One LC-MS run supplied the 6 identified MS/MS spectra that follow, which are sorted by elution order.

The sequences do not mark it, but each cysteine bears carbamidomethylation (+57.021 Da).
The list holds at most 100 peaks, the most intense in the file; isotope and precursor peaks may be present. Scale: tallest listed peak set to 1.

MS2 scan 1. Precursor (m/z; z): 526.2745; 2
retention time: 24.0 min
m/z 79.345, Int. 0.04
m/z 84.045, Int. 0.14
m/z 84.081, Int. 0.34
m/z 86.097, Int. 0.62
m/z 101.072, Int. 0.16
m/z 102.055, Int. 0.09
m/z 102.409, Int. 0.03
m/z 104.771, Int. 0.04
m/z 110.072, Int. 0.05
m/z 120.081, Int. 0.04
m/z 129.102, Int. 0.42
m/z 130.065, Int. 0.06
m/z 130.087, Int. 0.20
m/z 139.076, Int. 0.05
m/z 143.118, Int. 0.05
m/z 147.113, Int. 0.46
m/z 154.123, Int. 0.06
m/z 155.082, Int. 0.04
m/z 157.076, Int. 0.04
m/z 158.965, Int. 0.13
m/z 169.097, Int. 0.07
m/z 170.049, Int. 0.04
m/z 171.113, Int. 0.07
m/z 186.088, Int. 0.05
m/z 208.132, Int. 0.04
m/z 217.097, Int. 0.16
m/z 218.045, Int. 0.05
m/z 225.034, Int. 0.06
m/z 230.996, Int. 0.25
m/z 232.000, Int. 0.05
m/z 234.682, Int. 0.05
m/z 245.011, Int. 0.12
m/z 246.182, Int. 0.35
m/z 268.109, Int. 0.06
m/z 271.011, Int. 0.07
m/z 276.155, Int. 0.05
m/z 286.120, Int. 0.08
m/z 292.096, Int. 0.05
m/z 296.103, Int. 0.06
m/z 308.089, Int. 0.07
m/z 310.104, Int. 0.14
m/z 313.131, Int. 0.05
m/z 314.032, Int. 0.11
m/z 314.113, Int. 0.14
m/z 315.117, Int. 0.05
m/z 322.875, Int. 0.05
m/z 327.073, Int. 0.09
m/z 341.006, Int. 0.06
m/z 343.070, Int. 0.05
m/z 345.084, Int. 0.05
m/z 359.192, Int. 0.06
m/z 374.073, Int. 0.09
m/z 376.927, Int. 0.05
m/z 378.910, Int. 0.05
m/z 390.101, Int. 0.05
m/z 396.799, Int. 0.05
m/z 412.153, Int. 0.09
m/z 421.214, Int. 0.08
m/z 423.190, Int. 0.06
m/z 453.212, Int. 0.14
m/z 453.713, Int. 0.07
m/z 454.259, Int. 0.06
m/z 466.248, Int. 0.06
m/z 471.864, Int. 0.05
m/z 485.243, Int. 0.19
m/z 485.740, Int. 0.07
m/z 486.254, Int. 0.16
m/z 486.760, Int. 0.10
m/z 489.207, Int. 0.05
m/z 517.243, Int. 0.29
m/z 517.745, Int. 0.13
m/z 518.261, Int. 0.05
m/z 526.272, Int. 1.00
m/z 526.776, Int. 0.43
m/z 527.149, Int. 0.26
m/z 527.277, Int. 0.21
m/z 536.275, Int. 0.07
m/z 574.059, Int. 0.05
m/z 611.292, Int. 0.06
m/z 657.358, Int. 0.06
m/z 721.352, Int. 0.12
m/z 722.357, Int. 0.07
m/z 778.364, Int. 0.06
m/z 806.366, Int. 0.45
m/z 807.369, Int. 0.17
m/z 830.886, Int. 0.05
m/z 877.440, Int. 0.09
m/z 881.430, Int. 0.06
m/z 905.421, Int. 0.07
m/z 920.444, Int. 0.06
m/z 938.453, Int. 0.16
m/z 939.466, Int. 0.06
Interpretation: IGQQEVEVK, carrying a sodium ion in place of a proton (+21.982 Da) at an undetermined site, probable
Fragment annotation:
ion	m/z
Imm-E-H2O	84.05
Imm-K-NH3	84.08
Imm-L/I	86.10
Imm-Q	101.07
Imm-E	102.06
y1-H2O+	129.10
y1-NH3+	130.09
a2+	143.12
y1+	147.11
b2+	171.11
y2+	246.18
precursor++	526.27
precursor++ isotope	526.78
precursor++ 2nd isotope	527.28
b7+	806.37
b7+ isotope	807.37
y7+	881.43
y8-H2O+	920.44
y8+	938.45

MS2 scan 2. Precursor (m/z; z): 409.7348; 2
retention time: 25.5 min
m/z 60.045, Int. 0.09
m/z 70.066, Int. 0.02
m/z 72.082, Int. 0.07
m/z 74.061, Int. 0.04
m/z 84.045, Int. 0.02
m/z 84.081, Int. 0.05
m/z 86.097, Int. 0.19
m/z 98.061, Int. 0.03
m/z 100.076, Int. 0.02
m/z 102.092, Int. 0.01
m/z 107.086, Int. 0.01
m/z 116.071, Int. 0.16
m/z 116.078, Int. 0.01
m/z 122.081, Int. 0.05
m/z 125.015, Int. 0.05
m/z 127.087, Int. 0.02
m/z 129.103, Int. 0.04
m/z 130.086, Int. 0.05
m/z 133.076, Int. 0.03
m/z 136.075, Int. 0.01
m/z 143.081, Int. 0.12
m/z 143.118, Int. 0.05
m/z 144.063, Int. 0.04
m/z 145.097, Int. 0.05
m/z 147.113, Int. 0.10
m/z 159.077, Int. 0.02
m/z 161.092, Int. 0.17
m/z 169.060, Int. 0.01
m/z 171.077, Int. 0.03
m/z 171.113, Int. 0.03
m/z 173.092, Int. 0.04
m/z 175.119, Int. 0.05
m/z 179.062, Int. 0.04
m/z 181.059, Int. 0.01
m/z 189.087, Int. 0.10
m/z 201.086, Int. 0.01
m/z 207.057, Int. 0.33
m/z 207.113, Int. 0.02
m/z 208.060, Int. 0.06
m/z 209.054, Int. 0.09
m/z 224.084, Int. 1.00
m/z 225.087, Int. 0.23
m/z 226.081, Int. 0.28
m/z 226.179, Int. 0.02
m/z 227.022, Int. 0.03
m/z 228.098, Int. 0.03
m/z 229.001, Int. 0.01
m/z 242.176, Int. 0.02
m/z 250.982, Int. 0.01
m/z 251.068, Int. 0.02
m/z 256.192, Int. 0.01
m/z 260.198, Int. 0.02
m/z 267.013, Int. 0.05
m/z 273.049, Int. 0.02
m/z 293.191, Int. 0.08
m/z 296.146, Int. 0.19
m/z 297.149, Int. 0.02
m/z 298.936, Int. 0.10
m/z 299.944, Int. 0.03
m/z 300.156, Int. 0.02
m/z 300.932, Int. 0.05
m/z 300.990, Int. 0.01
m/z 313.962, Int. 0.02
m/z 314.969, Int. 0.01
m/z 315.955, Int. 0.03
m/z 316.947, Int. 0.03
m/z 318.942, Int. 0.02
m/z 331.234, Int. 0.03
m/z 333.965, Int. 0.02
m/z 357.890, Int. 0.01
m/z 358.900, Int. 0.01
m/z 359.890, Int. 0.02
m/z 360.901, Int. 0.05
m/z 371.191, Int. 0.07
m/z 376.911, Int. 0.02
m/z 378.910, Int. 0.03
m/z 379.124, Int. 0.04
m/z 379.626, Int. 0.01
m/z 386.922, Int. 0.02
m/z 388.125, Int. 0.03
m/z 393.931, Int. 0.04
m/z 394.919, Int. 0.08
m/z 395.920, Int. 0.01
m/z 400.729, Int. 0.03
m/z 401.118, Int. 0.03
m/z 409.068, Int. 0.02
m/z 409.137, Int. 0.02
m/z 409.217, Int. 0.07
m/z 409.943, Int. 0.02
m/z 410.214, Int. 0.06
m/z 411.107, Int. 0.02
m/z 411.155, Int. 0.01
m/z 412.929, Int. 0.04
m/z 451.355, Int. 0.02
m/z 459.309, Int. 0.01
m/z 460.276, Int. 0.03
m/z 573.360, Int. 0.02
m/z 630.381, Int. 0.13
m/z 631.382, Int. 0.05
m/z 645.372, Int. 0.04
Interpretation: STGIEAIK, probable
Fragment annotation:
ion	m/z
a1+	60.05
Imm-T	74.06
Imm-E-H2O	84.05
Imm-K-NH3	84.08
Imm-L/I	86.10
y1-H2O+	129.10
y1-NH3+	130.09
y1+	147.11
a2+	161.09
b2-H2O+	171.08
b2+	189.09
b3-H2O+	228.10
y2+	260.20
y3+	331.23
precursor-H2O++	400.73
y4+	460.28
y5+	573.36
y6+	630.38
y6+ isotope	631.38

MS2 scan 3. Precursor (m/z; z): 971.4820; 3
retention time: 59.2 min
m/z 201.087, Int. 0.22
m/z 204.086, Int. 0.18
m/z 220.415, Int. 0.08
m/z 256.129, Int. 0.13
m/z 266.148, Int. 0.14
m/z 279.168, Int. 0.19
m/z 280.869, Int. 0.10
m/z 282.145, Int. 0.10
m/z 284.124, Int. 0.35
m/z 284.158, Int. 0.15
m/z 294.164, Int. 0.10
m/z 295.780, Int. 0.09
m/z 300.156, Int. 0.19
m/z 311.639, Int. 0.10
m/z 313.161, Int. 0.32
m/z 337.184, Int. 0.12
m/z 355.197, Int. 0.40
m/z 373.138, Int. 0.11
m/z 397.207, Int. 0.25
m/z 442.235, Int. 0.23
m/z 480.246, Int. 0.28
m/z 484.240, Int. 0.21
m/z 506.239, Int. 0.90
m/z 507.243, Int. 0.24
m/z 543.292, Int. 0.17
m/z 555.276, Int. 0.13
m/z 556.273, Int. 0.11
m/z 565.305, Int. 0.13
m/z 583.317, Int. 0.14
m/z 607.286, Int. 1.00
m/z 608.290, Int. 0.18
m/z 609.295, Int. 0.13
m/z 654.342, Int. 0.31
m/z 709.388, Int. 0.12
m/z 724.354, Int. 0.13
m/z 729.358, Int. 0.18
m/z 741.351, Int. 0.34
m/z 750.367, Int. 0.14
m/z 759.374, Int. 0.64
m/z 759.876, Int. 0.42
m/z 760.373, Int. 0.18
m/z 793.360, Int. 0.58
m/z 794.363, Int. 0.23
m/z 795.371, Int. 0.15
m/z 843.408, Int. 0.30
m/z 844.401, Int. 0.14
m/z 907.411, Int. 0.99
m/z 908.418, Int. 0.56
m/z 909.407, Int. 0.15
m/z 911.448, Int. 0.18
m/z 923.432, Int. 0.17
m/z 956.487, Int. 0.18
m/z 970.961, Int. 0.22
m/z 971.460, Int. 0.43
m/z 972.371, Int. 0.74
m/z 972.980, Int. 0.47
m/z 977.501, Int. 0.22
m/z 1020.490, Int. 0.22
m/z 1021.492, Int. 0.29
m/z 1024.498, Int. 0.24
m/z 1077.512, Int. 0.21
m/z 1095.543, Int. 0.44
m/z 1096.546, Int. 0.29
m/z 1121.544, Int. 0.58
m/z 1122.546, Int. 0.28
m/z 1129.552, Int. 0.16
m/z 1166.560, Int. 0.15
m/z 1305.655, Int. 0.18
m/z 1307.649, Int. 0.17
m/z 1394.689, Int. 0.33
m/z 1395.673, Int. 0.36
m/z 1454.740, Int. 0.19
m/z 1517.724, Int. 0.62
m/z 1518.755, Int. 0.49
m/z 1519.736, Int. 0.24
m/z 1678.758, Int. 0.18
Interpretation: EAVPSVAPSGLSGGGGAPGELTINWTPM[Oxidation]SR via the M+1 peak, probable
Fragment annotation:
ion	m/z
b2+	201.09
internal APS	256.13
internal VPS-H2O	266.15
b3-H2O+	282.15
internal PGE	284.12
internal VPS	284.16
b3+	300.16
internal AVPS	355.20
b4+	397.21
b5+	484.24
y4+	506.24
y4+ isotope	507.24
y5-CH4SO+	543.29
b6-H2O+	565.31
b6+	583.32
y5+	607.29
y5+ isotope	608.29
y5+ 2nd isotope	609.30
b7+	654.34
y13-H2O++	750.37
y13++	759.37
y13++ isotope	759.88
y13++ 2nd isotope	760.37
y6+	793.36
y6+ isotope	794.36
y6+ 2nd isotope	795.37
y16-NH3++	843.41
y7+	907.41
y7+ isotope	908.42
y8+	1020.49
y8+ isotope	1021.49
y9+	1121.54
y9+ isotope	1122.55
y23++	1129.55
b16-H2O+	1305.66
b17+	1394.69
y13+	1517.72

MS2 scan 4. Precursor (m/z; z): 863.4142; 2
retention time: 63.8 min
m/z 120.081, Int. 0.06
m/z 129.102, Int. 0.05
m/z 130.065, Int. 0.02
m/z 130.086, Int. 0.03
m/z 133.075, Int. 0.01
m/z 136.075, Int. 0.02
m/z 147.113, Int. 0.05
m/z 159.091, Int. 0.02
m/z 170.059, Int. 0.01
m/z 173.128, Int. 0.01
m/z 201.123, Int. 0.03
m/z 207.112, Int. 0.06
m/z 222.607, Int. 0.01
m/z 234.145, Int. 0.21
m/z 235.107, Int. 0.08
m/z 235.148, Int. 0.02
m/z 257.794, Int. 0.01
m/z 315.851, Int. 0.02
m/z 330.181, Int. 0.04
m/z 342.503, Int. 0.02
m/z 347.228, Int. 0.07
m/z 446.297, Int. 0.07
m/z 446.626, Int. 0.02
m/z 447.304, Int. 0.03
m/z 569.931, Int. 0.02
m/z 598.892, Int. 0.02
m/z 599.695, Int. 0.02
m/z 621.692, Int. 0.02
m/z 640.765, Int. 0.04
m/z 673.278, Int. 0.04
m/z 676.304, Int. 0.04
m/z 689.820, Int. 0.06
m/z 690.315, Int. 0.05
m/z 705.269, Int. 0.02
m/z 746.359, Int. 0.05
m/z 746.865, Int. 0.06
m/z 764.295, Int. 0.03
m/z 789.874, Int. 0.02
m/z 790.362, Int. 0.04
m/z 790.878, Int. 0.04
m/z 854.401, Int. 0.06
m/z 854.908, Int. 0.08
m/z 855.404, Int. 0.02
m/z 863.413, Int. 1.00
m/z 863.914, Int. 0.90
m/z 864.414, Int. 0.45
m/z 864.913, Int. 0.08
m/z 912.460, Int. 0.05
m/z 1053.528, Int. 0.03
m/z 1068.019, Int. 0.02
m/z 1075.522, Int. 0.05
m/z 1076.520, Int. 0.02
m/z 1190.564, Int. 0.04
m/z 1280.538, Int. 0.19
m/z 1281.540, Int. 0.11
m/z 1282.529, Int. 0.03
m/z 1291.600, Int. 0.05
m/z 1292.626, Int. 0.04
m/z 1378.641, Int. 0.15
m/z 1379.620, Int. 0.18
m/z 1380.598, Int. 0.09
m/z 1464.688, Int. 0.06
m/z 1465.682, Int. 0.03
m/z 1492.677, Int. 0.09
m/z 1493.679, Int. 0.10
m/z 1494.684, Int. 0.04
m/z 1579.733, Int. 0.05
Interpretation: FSISTDYSLEDVLSK with a sodium ion in place of a proton (+21.982 Da) (unlocalised), probable
Fragment annotation:
ion	m/z
Imm-F	120.08
y1-H2O+	129.10
y1-NH3+	130.09
Imm-Y	136.08
y1+	147.11
internal SI-CO	173.13
internal SI	201.12
a2+	207.11
y2+	234.15
b2+	235.11
y2+ isotope	235.15
b3-H2O+	330.18
y3+	347.23
y4+	446.30
y12++	689.82
y12++ isotope	690.32
y13++	746.36
y13++ isotope	746.87
y14++	789.87
precursor-H2O++	854.40
precursor-NH3++	854.91
precursor-NH3++ isotope	855.40
precursor++	863.41
precursor++ isotope	863.91
precursor++ 2nd isotope	864.41
precursor++ 3rd isotope	864.91
y8+	912.46
y9+	1075.52
y9+ isotope	1076.52
y10+	1190.56
b11+	1280.54
b11+ isotope	1281.54
y11+	1291.60
y12+	1378.64
b12+	1379.62
a13+	1464.69
a13+ isotope	1465.68
b13+	1492.68
b13+ isotope	1493.68
b13+ 2nd isotope	1494.68
b14+	1579.73

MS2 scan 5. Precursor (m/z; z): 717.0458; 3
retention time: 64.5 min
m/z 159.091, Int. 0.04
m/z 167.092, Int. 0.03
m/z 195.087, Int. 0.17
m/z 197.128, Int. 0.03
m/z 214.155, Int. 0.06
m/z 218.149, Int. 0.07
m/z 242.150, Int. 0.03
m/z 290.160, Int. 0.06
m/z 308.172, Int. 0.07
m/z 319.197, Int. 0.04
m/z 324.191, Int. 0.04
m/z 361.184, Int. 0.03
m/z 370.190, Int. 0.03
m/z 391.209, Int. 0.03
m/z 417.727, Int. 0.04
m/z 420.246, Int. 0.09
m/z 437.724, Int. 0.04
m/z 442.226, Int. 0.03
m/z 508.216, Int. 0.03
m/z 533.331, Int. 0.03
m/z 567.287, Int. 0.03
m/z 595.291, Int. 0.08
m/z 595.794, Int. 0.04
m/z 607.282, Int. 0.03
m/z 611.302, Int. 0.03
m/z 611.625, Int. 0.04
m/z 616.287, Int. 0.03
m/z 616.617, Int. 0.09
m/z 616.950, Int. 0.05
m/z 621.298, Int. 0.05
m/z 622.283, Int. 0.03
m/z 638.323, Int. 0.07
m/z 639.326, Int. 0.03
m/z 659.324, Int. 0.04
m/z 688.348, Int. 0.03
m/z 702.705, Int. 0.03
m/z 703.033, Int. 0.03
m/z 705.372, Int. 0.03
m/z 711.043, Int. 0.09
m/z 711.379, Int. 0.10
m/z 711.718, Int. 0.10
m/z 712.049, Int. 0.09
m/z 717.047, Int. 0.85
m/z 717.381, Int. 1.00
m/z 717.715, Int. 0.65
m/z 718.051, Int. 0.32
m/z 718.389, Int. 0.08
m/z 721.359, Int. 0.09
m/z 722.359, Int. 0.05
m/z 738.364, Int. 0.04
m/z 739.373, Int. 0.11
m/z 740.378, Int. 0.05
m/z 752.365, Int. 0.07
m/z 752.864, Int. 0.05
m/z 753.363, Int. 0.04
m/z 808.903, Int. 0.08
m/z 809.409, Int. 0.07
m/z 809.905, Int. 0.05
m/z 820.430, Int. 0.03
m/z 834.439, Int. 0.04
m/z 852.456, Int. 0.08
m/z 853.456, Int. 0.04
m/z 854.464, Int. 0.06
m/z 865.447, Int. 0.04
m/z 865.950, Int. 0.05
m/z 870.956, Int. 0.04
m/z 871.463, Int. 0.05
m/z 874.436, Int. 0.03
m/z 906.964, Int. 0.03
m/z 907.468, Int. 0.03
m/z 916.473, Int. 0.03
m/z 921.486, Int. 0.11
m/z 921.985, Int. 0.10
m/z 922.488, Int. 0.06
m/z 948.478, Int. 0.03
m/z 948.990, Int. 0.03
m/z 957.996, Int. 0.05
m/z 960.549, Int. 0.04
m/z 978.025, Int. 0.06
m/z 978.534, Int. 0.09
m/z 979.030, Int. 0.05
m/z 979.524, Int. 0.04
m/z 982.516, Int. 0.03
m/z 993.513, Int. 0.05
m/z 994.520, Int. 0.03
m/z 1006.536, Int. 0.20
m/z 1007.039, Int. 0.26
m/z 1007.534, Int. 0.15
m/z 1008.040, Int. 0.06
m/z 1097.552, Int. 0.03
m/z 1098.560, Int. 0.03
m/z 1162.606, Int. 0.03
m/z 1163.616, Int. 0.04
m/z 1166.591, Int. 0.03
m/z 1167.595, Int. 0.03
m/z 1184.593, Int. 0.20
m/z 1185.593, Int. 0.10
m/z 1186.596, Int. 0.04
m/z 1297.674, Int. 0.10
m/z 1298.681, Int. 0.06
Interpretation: HGLTTGATLISDQWLLTTAK and a sodium ion in place of a proton (+21.982 Da), position not fixed by the fragments, probable
Fragment annotation:
ion	m/z
Imm-W	159.09
a2+	167.09
b2+	195.09
y2+	218.15
b3-H2O+	290.16
b3+	308.17
y3+	319.20
b8-H2O++	361.18
b8++	370.19
b4-H2O+	391.21
b9-H2O++	417.73
y4+	420.25
y5+	533.33
b6+	567.29
b12++	595.29
b12++ isotope	595.79
b7+	638.32
b7+ isotope	639.33
b13++	659.32
precursor-H2O+++	711.04
a8+	711.38
precursor+++	717.05
precursor+++ isotope	717.38
precursor+++ 2nd isotope	717.72
precursor+++ 3rd isotope	718.05
b8-H2O+	721.36
b8-H2O+ isotope	722.36
b8+	739.37
b8+ isotope	740.38
b14++	752.37
b14++ isotope	752.86
b14++ 2nd isotope	753.36
b15++	808.90
b15++ isotope	809.41
b15++ 2nd isotope	809.91
y15++	820.43
b9-H2O+	834.44
b9+	852.46
b9+ isotope	853.46
b16++	865.45
b16++ isotope	865.95
y16++	870.96
y16++ isotope	871.46
b17-H2O++	906.96
b17-H2O++ isotope	907.47
y17++	921.49
y17++ isotope	921.99
y17++ 2nd isotope	922.49
y8+	960.55
y18++	978.03
y18++ isotope	978.53
y18++ 2nd isotope	979.03
y18++ 3rd isotope	979.52
b19-NH3++	993.51
y19++	1006.54
y19++ isotope	1007.04
y19++ 2nd isotope	1007.53
y19++ 3rd isotope	1008.04
y9+	1097.55
y9+ isotope	1098.56
y10-H2O+	1166.59
y10-H2O+ isotope	1167.60
y10+	1184.59
y10+ isotope	1185.59
y10+ 2nd isotope	1186.60
y11+	1297.67
y11+ isotope	1298.68

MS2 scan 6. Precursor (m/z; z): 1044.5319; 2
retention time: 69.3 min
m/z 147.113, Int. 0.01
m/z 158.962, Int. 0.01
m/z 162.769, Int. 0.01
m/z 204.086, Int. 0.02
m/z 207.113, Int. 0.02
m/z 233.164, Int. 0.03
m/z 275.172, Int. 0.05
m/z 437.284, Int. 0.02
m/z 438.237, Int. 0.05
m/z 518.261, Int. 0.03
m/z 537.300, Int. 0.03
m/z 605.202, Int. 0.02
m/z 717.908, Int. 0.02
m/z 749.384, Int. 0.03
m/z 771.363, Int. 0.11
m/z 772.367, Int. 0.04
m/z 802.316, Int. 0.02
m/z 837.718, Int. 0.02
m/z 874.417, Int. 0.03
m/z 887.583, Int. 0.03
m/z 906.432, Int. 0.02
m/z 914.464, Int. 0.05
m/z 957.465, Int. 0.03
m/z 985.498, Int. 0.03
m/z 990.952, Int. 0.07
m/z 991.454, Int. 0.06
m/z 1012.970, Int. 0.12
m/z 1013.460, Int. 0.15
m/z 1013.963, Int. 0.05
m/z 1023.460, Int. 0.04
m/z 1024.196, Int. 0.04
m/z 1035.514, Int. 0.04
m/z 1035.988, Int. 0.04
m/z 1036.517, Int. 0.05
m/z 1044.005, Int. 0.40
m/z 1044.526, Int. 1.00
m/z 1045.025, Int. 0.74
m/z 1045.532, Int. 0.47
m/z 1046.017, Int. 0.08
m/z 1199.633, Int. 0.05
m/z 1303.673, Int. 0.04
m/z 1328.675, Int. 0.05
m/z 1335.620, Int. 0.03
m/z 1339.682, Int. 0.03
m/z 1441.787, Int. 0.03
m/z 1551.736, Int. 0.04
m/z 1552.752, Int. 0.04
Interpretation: FLEQELETITIPDVYGAK + a sodium ion in place of a proton (+21.982 Da) (site open), probable
Fragment annotation:
ion	m/z
y1+	147.11
a2+	233.16
y3+	275.17
y4+	438.24
b4+	518.26
y5+	537.30
y7+	771.36
y7+ isotope	772.37
y16++	914.46
y9+	985.50
precursor-H2O++	1035.51
precursor++	1044.53
precursor++ isotope	1045.03
precursor++ 2nd isotope	1045.53
y11+	1199.63
y12+	1328.68
b13+	1551.74
b13+ isotope	1552.75

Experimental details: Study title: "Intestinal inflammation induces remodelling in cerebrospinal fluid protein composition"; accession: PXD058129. The origin of the sample is Mus musculus. Recorded for this sample: material: cerebrospinal fluid; extract: ENRICH-iST bead enrichment. Digestion enzyme: trypsin. The peptides were measured on Q Exactive.